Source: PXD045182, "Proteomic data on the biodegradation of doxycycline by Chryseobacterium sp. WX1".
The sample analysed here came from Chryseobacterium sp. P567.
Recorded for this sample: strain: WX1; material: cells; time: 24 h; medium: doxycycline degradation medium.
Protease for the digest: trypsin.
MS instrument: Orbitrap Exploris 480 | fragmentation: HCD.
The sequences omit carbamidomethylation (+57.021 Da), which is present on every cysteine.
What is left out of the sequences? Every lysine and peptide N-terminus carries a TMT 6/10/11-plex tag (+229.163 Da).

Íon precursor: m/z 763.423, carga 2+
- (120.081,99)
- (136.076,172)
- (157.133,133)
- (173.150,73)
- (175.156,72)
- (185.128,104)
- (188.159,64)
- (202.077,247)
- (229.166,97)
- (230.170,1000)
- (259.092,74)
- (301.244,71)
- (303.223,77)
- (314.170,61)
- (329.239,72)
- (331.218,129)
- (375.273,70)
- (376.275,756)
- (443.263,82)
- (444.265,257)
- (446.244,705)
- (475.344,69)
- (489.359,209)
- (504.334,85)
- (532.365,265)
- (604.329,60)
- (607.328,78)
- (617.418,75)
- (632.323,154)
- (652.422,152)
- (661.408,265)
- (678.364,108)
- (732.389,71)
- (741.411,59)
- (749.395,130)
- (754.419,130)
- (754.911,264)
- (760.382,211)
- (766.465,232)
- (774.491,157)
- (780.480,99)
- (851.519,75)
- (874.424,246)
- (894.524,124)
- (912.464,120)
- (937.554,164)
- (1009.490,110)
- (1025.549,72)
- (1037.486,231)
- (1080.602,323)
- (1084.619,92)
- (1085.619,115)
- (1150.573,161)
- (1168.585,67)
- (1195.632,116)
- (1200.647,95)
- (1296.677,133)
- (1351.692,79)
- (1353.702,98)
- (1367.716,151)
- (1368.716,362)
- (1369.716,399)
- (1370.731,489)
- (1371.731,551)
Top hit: TDWQNYLK (prob. 99%)
Molecular formula: C65[13C]8H110N14[15N]2O19
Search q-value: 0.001
Observed mass: 1524.831 Da
Order not fixed by the main ion series: none
Fragment annotation:
- (120.081,99) [none]
- (136.076,172) [immonium Y]
- (157.133,133) [none]
- (173.150,73) [none]
- (175.156,72) [none]
- (185.128,104) [none]
- (188.159,64) [none]
- (202.077,247) [none]
- (229.166,97) [none]
- (230.170,1000) [cleaved tag]
- (259.092,74) [none]
- (301.244,71) [none]
- (303.223,77) [a1]
- (314.170,61) [none]
- (329.239,72) [none]
- (331.218,129) [b1]
- (375.273,70) [none]
- (376.275,756) [y1]
- (443.263,82) [none]
- (444.265,257) [none]
- (446.244,705) [b2]
- (475.344,69) [none]
- (489.359,209) [y2]
- (504.334,85) [none]
- (532.365,265) [none]
- (604.329,60) [a3]
- (607.328,78) [none]
- (617.418,75) [none]
- (632.323,154) [b3]
- (652.422,152) [y3]
- (661.408,265) [none]
- (678.364,108) [none]
- (732.389,71) [a4]
- (741.411,59) [none]
- (749.395,130) [none]
- (754.419,130) [prec-H2O(2+)]
- (754.911,264) [prec-NH3(2+)]
- (760.382,211) [b4]
- (766.465,232) [y4]
- (774.491,157) [none]
- (780.480,99) [none]
- (851.519,75) [none]
- (874.424,246) [b5]
- (894.524,124) [y5]
- (912.464,120) [none]
- (937.554,164) [none]
- (1009.490,110) [a6]
- (1025.549,72) [none]
- (1037.486,231) [b6]
- (1080.602,323) [y6]
- (1084.619,92) [none]
- (1085.619,115) [none]
- (1150.573,161) [b7]
- (1168.585,67) [none]
- (1195.632,116) [y7]
- (1200.647,95) [none]
- (1296.677,133) [none]
- (1351.692,79) [none]
- (1353.702,98) [none]
- (1367.716,151) [none]
- (1368.716,362) [none]
- (1369.716,399) [none]
- (1370.731,489) [none]
- (1371.731,551) [none]